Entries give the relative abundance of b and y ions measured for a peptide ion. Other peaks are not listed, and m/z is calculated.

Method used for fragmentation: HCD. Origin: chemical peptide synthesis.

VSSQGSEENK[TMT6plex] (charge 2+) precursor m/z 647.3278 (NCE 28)
187.11 22 b2
376.28 45 y1
402.20 17 b4
490.32 97 y2
510.76 42 y7 2+
554.28 87 y8 2+
597.79 14 y9 2+
619.36 97 y3
675.29 12 b7
748.40 65 y4
835.44 42 y5
892.46 100 y6

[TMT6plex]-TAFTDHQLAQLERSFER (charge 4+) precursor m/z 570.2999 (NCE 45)
175.12 73 y1
226.12 5 y3 2+
304.16 6 y2
331.22 30 b1
347.69 8 y5 2+
402.26 64 b2
451.23 14 y3
451.73 14 b6 2+
468.75 3 y7 2+
515.76 23 b7 2+
538.26 22 y4
549.32 38 b3
568.30 14 y9 2+
572.30 3 b8 2+
624.84 23 y10 2+
650.37 17 b4
671.85 3 b10 2+
688.87 21 y11 2+
757.40 7 y12 2+
765.40 100 b5
902.46 8 b6
1030.52 9 b7

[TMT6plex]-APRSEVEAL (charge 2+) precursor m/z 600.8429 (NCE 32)
132.10 15 y1
203.14 20 y2
301.21 23 b1
321.20 5 b4 2+
332.18 3 y3
385.72 32 b5 2+
435.26 8 b6 2+
499.78 100 b7 2+
535.30 59 b8 2+
554.36 1 b3
869.50 3 b6
900.48 14 y8
998.55 6 b7
1069.58 3 b8

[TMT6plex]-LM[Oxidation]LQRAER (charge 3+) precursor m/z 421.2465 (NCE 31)
175.12 100 y1
188.10 2 y3 2+
266.15 9 y4 2+
304.16 12 y2
330.18 12 y5 2+
343.25 65 b1
375.20 64 y3
386.72 15 y6 2+
444.27 10 b5 2+
460.24 5 y7 2+
490.29 56 b2
531.30 4 y4
544.31 31 b7 2+
603.37 17 b3
731.43 4 b4

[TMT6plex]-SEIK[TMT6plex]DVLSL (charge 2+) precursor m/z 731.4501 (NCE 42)
219.13 2 y2
317.20 6 b1
446.24 19 b2
458.80 3 b4 2+
516.31 100 b5 2+
559.33 8 b3
565.84 21 b6 2+
622.39 10 b7 2+
665.90 3 b8 2+
903.57 2 y6
1016.66 1 y7
1031.61 3 b5